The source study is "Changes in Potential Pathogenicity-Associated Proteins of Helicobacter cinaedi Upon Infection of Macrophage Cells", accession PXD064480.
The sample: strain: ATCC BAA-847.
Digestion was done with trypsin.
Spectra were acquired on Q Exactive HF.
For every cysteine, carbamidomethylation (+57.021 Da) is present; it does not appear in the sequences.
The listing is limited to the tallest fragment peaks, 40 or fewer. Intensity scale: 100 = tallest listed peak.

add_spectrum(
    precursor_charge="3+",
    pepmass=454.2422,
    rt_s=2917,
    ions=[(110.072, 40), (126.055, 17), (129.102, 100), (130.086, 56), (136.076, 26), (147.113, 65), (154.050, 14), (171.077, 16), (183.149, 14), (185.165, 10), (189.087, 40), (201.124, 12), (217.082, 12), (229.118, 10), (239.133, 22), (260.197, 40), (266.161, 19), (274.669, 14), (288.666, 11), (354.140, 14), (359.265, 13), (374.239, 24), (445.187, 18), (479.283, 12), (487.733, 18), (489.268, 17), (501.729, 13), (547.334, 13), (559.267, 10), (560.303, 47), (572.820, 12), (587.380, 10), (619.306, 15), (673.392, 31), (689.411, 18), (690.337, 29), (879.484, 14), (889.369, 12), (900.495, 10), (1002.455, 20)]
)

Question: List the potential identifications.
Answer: SEHKYEDLVLK
P(correct): 0.99

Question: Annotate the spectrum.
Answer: 129.102 -> y1-H2O, 147.113 -> y1, 130.086 -> y1-NH3, 110.072 -> imm(H), 189.087 -> a2, 260.197 -> y2, 136.076 -> imm(Y), 1002.455 -> b8, 445.187 -> b7 2+, 354.140 -> b3, 879.484 -> y7, 501.729 -> b8 2+, 359.265 -> y3, 201.124 -> int(DL-CO), 889.369 -> b7, 572.820 -> y9 2+, 217.082 -> b2, 587.380 -> y5, 229.118 -> int(DL)
Probably mixed in: KHNVPLIADGGIK (3+), giving 266.161 -> b2, 374.239 -> y4, 489.268 -> y5, 560.303 -> y6, 673.392 -> y7, 689.411 -> b6